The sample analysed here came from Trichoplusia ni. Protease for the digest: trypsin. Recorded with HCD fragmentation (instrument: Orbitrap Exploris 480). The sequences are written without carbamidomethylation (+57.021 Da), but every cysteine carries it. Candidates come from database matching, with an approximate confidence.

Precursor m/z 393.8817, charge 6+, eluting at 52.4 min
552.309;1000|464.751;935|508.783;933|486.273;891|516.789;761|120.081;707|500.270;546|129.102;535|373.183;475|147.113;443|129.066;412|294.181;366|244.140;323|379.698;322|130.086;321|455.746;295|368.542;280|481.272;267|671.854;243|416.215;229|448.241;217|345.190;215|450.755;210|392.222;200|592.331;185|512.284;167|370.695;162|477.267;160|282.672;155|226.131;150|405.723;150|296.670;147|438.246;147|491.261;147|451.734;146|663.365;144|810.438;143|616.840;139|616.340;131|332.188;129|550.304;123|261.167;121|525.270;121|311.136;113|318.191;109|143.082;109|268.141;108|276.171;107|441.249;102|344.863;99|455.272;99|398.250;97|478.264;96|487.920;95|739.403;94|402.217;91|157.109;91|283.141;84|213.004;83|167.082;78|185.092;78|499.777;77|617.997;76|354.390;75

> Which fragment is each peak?
imm F	120.081
int(GA)	129.066
y1-H2O+	129.102
y1-NH3+	130.086
int(AA)	143.082
y1+	147.113
b2-H2O+	226.131
b2+	244.140
y2-H2O+	276.171
y2+	294.181
y9+++	344.863
a3+	345.190
y10+++	368.542
b6-H2O++	370.695
b3+	373.183
b6++	379.698
y11+++	392.222
int(QRL)	398.250
y3+	441.249
int(QRLG)	455.272
b8-H2O++	455.746
b8++	464.751
y8++	481.272
b9-H2O++	491.261
b9++	500.270
y4+	512.284
y9++	516.789
y10++	552.309
y12++	616.340
y12++ isotope	616.840
y13-NH3++	671.854

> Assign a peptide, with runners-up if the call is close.
RSETQRLGAQGAAAVRGHAFFK (prob. 99%)

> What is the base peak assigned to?
m/z 552.309 is assigned as y10++, that is, the last 10 residues (AAVRGHAFFK), charge 2+.

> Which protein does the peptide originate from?
Ribosomal protein S6 kinase (LOC113504422, A0A7E5WP50), residues 313 to 334.

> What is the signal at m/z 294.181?
m/z 294.181 is labelled y2+, which refers to the last 2 residues (FK), charge 1+.

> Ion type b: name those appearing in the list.
b2, b3, b6, b8 and b9.